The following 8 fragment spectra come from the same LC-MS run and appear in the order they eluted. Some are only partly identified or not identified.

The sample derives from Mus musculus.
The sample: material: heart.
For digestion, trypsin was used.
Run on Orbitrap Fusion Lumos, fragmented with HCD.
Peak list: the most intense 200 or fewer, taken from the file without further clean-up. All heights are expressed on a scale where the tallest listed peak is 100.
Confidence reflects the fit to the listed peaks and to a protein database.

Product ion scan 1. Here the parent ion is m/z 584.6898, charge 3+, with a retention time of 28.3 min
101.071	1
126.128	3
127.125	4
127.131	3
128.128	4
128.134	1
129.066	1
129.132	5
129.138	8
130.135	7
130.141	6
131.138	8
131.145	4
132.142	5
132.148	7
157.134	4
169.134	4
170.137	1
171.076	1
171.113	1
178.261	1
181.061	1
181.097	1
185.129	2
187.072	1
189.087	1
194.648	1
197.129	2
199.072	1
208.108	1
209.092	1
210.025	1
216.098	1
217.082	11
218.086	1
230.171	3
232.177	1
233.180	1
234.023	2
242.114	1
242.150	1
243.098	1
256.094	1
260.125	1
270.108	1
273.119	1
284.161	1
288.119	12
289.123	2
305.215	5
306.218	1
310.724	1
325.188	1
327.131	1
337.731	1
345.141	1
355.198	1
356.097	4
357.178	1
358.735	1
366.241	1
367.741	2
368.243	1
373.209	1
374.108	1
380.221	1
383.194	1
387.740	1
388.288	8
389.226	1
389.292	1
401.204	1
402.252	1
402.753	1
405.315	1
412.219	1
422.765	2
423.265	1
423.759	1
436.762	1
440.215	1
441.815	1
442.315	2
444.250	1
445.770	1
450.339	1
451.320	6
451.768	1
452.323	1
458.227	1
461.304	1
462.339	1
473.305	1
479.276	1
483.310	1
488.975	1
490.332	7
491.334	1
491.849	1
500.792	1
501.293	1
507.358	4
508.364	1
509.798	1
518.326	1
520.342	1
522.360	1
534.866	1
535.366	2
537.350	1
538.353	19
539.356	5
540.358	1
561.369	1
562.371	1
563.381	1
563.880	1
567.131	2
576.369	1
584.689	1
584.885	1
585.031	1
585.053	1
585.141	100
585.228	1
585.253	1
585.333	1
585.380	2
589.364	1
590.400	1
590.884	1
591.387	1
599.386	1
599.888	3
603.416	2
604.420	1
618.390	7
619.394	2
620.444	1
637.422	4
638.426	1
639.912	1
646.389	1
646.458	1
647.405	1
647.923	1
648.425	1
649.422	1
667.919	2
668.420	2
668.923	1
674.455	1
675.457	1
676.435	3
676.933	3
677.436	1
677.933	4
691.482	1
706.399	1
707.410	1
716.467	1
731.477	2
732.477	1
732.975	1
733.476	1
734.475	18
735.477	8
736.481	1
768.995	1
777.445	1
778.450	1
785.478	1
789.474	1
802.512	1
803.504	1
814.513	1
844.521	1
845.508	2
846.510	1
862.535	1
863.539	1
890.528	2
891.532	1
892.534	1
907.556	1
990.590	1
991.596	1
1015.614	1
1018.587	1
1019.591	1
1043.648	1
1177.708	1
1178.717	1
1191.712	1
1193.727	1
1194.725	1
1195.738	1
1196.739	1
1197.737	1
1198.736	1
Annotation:
451.320: y1
538.353: y2
637.422: y3
734.475: y4
367.741: y4^2
862.535: y5
647.923: y6^2
676.435: y7^2
217.082: b2
288.119: b3
401.204: b4
458.227: b5
890.528: b6
445.770: b6^2
1018.587: b7
509.798: b7^2
520.342: y2-H2O
716.467: y4-H2O
358.735: y4-H2O^2
844.521: y5-H2O
845.508: y5-NH3
422.765: y5-H2O^2
667.919: y7-NH3^2
199.072: b2-H2O
270.108: b3-H2O
383.194: b4-H2O
440.215: b5-H2O
436.762: b6-H2O^2
500.792: b7-H2O^2
189.087: a2
260.125: a3
373.209: a4
990.590: a7
584.689: prec^3
157.134: int AL-CO
169.134: int PV-CO
171.113: int LG
185.129: int AL
187.072: int DA
197.129: int PV
242.150: int ALG
284.161: int PVS
325.188: int QPV
357.178: int DALG
412.219: int QPVS
462.339: int GK(tmtpro)-CO
490.332: int GK(tmtpro)
561.369: int K(tmtpro)Q
603.416: int LGK(tmtpro)
618.390: int GK(tmtpro)Q
674.455: int ALGK(tmtpro)
731.477: int LGK(tmtpro)Q
101.071: imm Q
305.215: cleaved tag
126.128: reporter ion
127.125: reporter ion
127.131: reporter ion
128.128: reporter ion
128.134: reporter ion
129.132: reporter ion
129.138: reporter ion
130.135: reporter ion
130.141: reporter ion
131.138: reporter ion
131.145: reporter ion
132.142: reporter ion
132.148: reporter ion
170.137: int PV-CO M+1
218.086: b2 M+1
289.123: b3 M+1
306.218: cleaved tag M+1
368.243: y4^2 M+1
423.265: y5-H2O^2 M+1
452.323: y1 M+1
491.334: int GK(tmtpro) M+1
501.293: b7-H2O^2 M+1
539.356: y2 M+1
540.358: y2 M+2
562.371: int K(tmtpro)Q M+1
604.420: int LGK(tmtpro) M+1
619.394: int GK(tmtpro)Q M+1
638.426: y3 M+1
648.425: y6^2 M+1
668.420: y7-NH3^2 M+1
668.923: y7-NH3^2 M+2
675.457: int ALGK(tmtpro) M+1
676.933: y7^2 M+1
677.436: y7^2 M+2
732.477: int LGK(tmtpro)Q M+1
733.476: int LGK(tmtpro)Q M+2
735.477: y4 M+1
736.481: y4 M+2
846.510: y5-NH3 M+1
863.539: y5 M+1
891.532: b6 M+1
892.534: b6 M+2
991.596: a7 M+1
1019.591: b7 M+1
Proposed peptide: TDALGK(tmtpro)QPVSK(tmtpro) (very high)
Formula: C65[13C]14H136N16[15N]4O23
Observed mass: 1751.048 Da

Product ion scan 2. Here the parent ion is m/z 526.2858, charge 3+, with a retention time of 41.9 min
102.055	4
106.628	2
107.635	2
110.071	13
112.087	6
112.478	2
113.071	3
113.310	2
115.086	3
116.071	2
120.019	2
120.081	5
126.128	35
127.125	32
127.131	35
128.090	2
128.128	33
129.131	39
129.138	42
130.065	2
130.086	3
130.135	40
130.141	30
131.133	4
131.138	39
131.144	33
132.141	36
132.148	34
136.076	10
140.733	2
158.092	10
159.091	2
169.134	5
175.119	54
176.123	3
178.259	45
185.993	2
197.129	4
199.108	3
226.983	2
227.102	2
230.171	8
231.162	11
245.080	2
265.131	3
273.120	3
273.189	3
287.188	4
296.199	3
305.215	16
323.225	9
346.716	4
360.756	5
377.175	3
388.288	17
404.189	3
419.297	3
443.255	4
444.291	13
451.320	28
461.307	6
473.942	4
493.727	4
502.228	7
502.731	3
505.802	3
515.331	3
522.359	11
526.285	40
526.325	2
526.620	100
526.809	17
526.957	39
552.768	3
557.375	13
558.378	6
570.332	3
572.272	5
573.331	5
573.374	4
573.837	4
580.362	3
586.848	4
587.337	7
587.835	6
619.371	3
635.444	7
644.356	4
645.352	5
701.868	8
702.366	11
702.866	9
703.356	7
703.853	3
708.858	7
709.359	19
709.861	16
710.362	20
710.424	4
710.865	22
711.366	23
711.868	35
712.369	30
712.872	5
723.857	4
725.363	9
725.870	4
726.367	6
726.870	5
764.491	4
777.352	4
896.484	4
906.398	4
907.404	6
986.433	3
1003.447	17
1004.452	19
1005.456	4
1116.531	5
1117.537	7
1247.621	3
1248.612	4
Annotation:
175.119: y1
404.189: y3
777.352: y6
906.398: y7
1003.447: y8
502.228: y8^2
1116.531: y9
231.162: b1^2
505.802: b6^2
587.337: b7^2
644.356: b8^2
701.868: b9^2
158.092: y1-NH3
273.120: y2-NH3
557.375: b2-NH3
526.285: prec^3
102.055: imm E
112.087: imm R-NH3
136.076: imm Y
305.215: cleaved tag
126.128: reporter ion
127.125: reporter ion
127.131: reporter ion
128.128: reporter ion
129.131: reporter ion
129.138: reporter ion
130.135: reporter ion
130.141: reporter ion
131.133: reporter ion
131.138: reporter ion
131.144: reporter ion
132.141: reporter ion
132.148: reporter ion
176.123: y1 M+1
502.731: y8^2 M+1
558.378: b2-NH3 M+1
587.835: b7^2 M+1
702.366: b9^2 M+1
702.866: b9^2 M+2
1004.452: y8 M+1
1005.456: y8 M+2
1117.537: y9 M+1
Proposed peptide: (tmtpro)-RLPED(-h2o)LYNDR (moderate) / (tmtpro)-RLPE(-h2o)DLYNDR (very low)
Same sequence; the site is what is uncertain.
Observed mass: 1575.836 Da

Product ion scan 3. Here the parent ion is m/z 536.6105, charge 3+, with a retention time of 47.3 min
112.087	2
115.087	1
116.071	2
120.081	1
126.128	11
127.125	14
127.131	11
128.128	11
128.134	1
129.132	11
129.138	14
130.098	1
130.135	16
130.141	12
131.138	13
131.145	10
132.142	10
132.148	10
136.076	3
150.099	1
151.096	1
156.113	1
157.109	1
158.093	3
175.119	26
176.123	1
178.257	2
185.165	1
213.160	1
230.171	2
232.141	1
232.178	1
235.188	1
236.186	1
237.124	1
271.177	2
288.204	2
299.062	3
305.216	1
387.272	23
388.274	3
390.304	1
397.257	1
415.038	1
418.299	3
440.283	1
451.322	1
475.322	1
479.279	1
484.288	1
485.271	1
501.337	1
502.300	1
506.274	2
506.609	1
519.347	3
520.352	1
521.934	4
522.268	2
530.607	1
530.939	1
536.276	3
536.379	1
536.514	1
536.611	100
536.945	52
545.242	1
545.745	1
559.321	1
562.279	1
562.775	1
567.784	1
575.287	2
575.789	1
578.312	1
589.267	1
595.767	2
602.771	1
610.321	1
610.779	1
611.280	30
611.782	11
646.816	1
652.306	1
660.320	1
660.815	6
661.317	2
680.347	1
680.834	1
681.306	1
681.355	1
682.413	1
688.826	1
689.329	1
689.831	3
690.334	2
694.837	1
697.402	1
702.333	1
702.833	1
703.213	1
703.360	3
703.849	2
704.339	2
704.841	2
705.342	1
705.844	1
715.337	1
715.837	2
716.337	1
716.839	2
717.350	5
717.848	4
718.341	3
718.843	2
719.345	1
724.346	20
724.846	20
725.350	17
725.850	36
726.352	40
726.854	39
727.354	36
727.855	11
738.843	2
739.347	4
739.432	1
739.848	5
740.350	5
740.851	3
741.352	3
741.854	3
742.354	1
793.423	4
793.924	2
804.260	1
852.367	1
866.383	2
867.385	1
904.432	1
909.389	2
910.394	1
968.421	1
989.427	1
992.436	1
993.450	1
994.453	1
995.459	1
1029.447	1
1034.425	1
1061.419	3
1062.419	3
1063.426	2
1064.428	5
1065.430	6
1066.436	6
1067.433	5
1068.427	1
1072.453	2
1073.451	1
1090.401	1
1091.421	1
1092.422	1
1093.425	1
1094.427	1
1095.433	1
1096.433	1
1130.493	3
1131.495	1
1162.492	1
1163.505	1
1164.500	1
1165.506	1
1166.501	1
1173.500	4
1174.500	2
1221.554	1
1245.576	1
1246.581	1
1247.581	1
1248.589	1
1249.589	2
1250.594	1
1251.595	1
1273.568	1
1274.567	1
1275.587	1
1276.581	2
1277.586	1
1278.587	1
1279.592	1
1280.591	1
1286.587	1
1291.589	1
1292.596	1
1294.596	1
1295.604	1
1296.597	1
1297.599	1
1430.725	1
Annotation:
175.119: y1
288.204: y2
387.272: y3
545.242: y9^2
595.767: y10^2
418.299: b1
519.347: b2
682.413: b3
739.432: b4
1221.554: b8
157.109: y1-H2O
158.093: y1-NH3
271.177: y2-NH3
506.274: y4-H2O
852.367: y7-NH3
909.389: y8-NH3
1072.453: y9-NH3
1173.500: y10-NH3
501.337: b2-H2O
390.304: a1
530.607: prec-H2O^3
536.611: prec^3
112.087: imm R-NH3
136.076: imm Y
305.216: cleaved tag
126.128: reporter ion
127.125: reporter ion
127.131: reporter ion
128.128: reporter ion
128.134: reporter ion
129.132: reporter ion
129.138: reporter ion
130.135: reporter ion
130.141: reporter ion
131.138: reporter ion
131.145: reporter ion
132.142: reporter ion
132.148: reporter ion
176.123: y1 M+1
388.274: y3 M+1
520.352: b2 M+1
530.939: prec-H2O^3 M+1
536.945: prec^3 M+1
545.745: y9^2 M+1
910.394: y8-NH3 M+1
1073.451: y9-NH3 M+1
1174.500: y10-NH3 M+1
Proposed peptide: (tmtpro)-ITYGQC(cam)GDVLR plus a sodium ion in place of a proton (+21.982 Da), site not determined (high)
Observed mass: 1606.810 Da

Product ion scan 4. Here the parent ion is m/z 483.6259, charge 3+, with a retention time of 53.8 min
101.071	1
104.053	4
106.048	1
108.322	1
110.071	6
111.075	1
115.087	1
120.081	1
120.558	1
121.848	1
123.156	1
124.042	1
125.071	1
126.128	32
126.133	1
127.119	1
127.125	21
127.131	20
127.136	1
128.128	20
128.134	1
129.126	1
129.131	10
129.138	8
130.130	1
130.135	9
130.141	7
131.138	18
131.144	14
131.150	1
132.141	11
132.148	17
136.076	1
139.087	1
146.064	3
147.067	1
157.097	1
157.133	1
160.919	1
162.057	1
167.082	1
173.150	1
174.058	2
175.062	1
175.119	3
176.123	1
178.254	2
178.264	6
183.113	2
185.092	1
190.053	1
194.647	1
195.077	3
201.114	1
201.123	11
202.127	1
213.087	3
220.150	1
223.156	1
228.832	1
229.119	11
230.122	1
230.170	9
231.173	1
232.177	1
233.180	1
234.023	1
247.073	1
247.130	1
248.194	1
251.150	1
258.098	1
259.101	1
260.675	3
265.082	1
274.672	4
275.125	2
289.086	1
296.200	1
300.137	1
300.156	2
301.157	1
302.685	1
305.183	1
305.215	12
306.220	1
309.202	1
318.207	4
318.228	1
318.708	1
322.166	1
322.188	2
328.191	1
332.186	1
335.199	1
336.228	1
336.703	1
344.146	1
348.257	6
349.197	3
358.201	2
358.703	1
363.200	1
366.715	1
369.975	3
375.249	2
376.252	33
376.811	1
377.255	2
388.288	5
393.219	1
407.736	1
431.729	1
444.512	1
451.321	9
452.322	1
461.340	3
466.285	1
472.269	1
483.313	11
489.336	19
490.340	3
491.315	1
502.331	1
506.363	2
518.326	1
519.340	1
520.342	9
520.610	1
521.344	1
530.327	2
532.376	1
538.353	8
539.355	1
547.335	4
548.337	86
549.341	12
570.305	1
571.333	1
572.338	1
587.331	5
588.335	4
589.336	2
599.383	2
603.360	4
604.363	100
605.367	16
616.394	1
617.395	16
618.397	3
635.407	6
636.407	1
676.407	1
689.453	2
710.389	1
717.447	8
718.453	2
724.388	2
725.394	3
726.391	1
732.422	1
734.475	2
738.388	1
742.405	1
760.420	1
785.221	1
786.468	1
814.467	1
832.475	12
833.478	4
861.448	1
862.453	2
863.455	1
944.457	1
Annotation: no assignments
Proposed peptide: unidentified
Observed mass: 1447.856 Da

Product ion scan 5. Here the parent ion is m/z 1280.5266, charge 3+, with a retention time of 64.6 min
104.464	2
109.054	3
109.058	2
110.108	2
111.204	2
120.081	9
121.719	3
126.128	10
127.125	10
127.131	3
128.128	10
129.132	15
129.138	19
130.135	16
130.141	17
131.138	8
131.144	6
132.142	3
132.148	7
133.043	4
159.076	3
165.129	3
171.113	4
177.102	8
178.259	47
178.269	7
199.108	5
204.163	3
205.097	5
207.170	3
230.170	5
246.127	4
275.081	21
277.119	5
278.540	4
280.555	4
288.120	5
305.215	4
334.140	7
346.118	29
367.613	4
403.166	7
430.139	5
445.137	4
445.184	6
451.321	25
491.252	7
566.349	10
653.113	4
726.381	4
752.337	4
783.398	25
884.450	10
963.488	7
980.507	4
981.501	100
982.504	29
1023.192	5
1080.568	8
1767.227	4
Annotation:
451.321: y1
566.349: y2
726.381: y3
783.398: y4
884.450: y5
981.501: y6
491.252: y6^2
1080.568: y7
275.081: b2
346.118: b3
445.184: b4
963.488: y6-H2O
159.076: int TG
171.113: int AV
177.102: int GF-CO
199.108: int PT
205.097: int GF
277.119: int FE
288.120: int TGE
334.140: int EGF
403.166: int EC(cam)L
430.139: int GPC(cam)D
120.081: imm F
133.043: imm C(cam)
305.215: cleaved tag
126.128: reporter ion
127.125: reporter ion
127.131: reporter ion
128.128: reporter ion
129.132: reporter ion
129.138: reporter ion
130.135: reporter ion
130.141: reporter ion
131.138: reporter ion
131.144: reporter ion
132.142: reporter ion
132.148: reporter ion
982.504: y6 M+1
Proposed peptide: NC(cam)AVC(cam)NC(cam)GGGPC(cam)DSVTGEC(cam)LEEGFEVPTGC(cam)DK(tmtpro) (high)
Formula: C146[13C]7H240N42[15N]2O59S6
Observed mass: 3838.558 Da

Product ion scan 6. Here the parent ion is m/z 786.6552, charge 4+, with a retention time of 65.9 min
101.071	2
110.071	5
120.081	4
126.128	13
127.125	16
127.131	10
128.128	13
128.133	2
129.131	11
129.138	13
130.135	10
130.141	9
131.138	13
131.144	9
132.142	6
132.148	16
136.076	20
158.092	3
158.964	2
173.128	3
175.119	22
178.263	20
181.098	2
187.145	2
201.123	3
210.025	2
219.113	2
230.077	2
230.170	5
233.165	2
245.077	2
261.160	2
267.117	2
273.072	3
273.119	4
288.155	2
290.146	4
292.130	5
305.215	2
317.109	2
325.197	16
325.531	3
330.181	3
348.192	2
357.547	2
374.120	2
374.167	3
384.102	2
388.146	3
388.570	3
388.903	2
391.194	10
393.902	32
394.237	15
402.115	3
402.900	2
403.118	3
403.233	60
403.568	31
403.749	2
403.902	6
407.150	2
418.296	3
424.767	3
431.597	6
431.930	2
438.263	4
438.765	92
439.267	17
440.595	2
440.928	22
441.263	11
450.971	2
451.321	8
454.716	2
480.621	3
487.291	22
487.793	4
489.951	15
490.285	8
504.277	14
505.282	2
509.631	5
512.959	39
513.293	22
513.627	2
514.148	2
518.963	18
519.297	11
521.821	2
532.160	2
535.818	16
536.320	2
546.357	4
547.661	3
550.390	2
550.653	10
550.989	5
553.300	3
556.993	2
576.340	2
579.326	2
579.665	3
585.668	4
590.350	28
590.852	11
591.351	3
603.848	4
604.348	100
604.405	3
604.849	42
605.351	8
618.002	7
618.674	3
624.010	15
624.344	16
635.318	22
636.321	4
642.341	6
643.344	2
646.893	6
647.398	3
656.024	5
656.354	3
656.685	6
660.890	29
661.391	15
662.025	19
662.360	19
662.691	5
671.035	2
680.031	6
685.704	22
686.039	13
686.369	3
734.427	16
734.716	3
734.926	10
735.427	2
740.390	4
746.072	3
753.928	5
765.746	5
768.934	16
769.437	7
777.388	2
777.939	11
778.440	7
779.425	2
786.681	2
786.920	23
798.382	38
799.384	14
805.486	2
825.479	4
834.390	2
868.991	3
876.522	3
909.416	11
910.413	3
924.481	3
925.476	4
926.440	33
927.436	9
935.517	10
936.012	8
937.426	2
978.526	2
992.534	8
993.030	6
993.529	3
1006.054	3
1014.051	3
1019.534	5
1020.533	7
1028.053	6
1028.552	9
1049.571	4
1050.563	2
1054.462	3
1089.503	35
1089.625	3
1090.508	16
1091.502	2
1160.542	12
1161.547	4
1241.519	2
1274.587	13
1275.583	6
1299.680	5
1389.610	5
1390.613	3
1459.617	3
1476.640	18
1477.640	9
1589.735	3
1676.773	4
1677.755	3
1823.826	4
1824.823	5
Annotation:
175.119: y1
290.146: y2
391.194: y3
504.277: y4
635.318: y5
798.382: y6
926.440: y7
1089.503: y8
1160.542: y9
1274.587: y10
1389.610: y11
1476.640: y12
1589.735: y13
1676.773: y14
1823.826: y15
805.486: b4
876.522: b5
438.765: b5^2
487.291: b6^2
325.197: b6^3
535.818: b7^2
357.547: b7^3
604.348: b8^2
403.233: b8^3
660.890: b9^2
440.928: b9^3
734.427: b10^2
489.951: b10^3
777.939: b11^2
518.963: b11^3
585.668: b13^3
935.517: b14^2
624.010: b14^3
992.534: b15^2
662.025: b15^3
1028.053: b16^2
685.704: b16^3
158.092: y1-NH3
273.119: y2-NH3
374.167: y3-NH3
909.416: y7-NH3
454.716: y7-H2O^2
1459.617: y12-NH3
768.934: b11-H2O^2
825.479: b12-H2O^2
868.991: b13-H2O^2
1019.534: b16-NH3^2
173.128: int SI-CO
201.123: int SI
230.077: int DN
233.165: int IF-CO
261.160: int IF
288.155: int SIS
292.130: int YQ
317.109: int SDN
330.181: int IFS-H2O
348.192: int IFS
388.146: int SDNA
101.071: imm Q
110.071: imm H
120.081: imm F
136.076: imm Y
305.215: cleaved tag
126.128: reporter ion
127.125: reporter ion
127.131: reporter ion
128.128: reporter ion
128.133: reporter ion
129.131: reporter ion
129.138: reporter ion
130.135: reporter ion
130.141: reporter ion
131.138: reporter ion
131.144: reporter ion
132.142: reporter ion
132.148: reporter ion
325.531: b6^3 M+1
403.568: b8^3 M+1
403.902: b8^3 M+2
439.267: b5^2 M+1
441.263: b9^3 M+1
487.793: b6^2 M+1
490.285: b10^3 M+1
505.282: y4 M+1
519.297: b11^3 M+1
536.320: b7^2 M+1
604.849: b8^2 M+1
605.351: b8^2 M+2
624.344: b14^3 M+1
636.321: y5 M+1
661.391: b9^2 M+1
662.360: b15^3 M+1
662.691: b15^3 M+2
686.039: b16^3 M+1
686.369: b16^3 M+2
734.926: b10^2 M+1
735.427: b10^2 M+2
769.437: b11-H2O^2 M+1
778.440: b11^2 M+1
799.384: y6 M+1
910.413: y7-NH3 M+1
927.436: y7 M+1
936.012: b14^2 M+1
993.030: b15^2 M+1
993.529: b15^2 M+2
1028.552: b16^2 M+1
1090.508: y8 M+1
1091.502: y8 M+2
1161.547: y9 M+1
1275.583: y10 M+1
1390.613: y11 M+1
1477.640: y12 M+1
1824.823: y15 M+1
Proposed peptide: (tmtpro)-KRSEAPPHIFSISDNAYQYMLTDR (very high)
Formula: C133[13C]7H216N36[15N]2O42S
Observed mass: 3142.592 Da

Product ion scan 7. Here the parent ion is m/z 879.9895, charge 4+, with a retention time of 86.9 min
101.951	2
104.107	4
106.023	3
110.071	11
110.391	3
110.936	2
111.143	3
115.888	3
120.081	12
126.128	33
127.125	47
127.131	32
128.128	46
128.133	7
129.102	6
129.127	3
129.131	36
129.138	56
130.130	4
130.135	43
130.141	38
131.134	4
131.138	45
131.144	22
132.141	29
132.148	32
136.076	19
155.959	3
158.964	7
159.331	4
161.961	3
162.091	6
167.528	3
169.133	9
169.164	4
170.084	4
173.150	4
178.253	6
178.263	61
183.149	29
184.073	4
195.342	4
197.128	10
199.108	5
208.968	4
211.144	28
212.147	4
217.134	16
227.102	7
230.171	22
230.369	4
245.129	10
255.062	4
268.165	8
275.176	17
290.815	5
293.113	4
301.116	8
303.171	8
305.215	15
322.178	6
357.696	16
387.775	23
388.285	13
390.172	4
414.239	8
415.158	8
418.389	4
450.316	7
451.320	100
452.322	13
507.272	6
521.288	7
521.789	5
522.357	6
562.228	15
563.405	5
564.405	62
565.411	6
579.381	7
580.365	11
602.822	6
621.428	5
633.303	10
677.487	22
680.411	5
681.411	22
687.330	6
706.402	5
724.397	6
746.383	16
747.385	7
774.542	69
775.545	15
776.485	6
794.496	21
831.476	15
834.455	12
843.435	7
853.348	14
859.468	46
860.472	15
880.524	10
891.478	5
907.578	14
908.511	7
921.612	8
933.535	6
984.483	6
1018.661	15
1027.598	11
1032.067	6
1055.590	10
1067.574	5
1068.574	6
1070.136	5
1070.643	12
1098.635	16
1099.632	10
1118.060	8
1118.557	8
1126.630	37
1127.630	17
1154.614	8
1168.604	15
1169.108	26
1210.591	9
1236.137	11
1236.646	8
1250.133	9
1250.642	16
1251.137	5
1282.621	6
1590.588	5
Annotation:
451.320: y1
564.405: y2
677.487: y3
774.542: y4
387.775: y4^2
921.612: y5
1018.661: y6
633.303: b5
746.383: b6
859.468: b7
1055.590: b9
1126.630: b10
1032.067: b15^2
1168.604: b18^2
1250.133: b19^2
831.476: a7
1027.598: a9
1098.635: a10
268.165: int PVA
706.402: int K(tmtpro)SGE
120.081: imm F
136.076: imm Y
305.215: cleaved tag
126.128: reporter ion
127.125: reporter ion
127.131: reporter ion
128.128: reporter ion
128.133: reporter ion
129.127: reporter ion
129.131: reporter ion
129.138: reporter ion
130.130: reporter ion
130.135: reporter ion
130.141: reporter ion
131.134: reporter ion
131.138: reporter ion
131.144: reporter ion
132.141: reporter ion
132.148: reporter ion
452.322: y1 M+1
565.411: y2 M+1
747.385: b6 M+1
775.545: y4 M+1
860.472: b7 M+1
1099.632: a10 M+1
1127.630: b10 M+1
1169.108: b18^2 M+1
1250.642: b19^2 M+1
1251.137: b19^2 M+2
Proposed peptide: FAREEIIPVAPEYDK(tmtpro)SGEYPFPLIK(tmtpro) (very high)
Formula: C154[13C]14H256N32[15N]4O45
Observed mass: 3515.929 Da

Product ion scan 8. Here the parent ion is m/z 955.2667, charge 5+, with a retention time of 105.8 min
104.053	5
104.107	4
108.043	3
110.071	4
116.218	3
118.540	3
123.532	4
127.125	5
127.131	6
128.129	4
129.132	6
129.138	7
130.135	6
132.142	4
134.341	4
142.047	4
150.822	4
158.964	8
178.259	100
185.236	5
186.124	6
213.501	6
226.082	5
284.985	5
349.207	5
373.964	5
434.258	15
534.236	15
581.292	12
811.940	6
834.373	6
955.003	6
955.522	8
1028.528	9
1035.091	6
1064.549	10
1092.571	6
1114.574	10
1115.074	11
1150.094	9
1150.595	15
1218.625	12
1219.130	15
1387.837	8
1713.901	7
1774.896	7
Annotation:
811.940: y15^2
1028.528: y19^2
1114.574: y21^2
1150.094: y22^2
1218.625: y23^2
434.258: b1
581.292: b2
104.053: imm M
110.071: imm H
127.125: reporter ion
127.131: reporter ion
128.129: reporter ion
129.132: reporter ion
129.138: reporter ion
130.135: reporter ion
132.142: reporter ion
1115.074: y21^2 M+1
1150.595: y22^2 M+1
1219.130: y23^2 M+1
Proposed peptide: (tmtpro)-EM(ox)QENDASMQNVVFDYLHATAFQGTPLAQAVEGPSENVRR picked at isotope +2 (low)
Observed mass: 4771.297 Da (M+2 peak)